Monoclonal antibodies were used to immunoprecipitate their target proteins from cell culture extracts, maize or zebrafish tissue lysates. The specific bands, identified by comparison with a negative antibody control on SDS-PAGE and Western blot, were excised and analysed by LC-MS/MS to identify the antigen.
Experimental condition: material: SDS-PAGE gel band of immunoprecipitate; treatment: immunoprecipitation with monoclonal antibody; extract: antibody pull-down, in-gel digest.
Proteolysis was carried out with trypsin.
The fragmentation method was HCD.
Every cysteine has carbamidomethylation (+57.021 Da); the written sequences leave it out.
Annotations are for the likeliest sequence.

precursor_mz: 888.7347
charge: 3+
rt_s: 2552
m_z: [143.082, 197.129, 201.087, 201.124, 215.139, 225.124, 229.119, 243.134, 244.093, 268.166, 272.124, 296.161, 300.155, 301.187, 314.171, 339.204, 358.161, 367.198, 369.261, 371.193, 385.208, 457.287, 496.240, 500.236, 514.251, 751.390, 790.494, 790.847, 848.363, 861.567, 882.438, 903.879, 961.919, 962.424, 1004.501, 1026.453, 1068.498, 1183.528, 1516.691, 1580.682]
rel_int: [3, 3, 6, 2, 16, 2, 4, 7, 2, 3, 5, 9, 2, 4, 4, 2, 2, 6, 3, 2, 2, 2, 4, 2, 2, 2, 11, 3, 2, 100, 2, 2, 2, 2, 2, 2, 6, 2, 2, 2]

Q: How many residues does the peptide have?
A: 24 amino acid residues.

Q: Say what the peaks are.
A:
  301.187 y3
  457.287 y4
  751.390 y6
  882.438 y7
  1068.498 y9
  1183.528 y10
  1580.682 y14
  790.847 y14^2+
  848.363 y15^2+
  961.919 y17^2+
  1026.453 y18^2+
  243.134 b2
  314.171 b3
  385.208 b4
  514.251 b5
  1004.501 y9-CH4SO
  1516.691 y14-CH4SO
  903.879 y16-NH3^2+
  225.124 b2-H2O
  296.161 b3-H2O
  367.198 b4-H2O
  496.240 b5-H2O
  215.139 a2
  272.124 int AAE
  300.155 int AEV
  358.161 int EVE
  371.193 int AAEV
  962.424 y17^2+ isotope

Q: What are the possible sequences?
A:
1. ELAAEVEVQDGPNEDGEMFM[Oxidation]RPGK (0.90)
2. ELAAEVEVQDGPNEDGEM[Oxidation]FMRPGK (0.05)
Same sequence; the site is what is uncertain.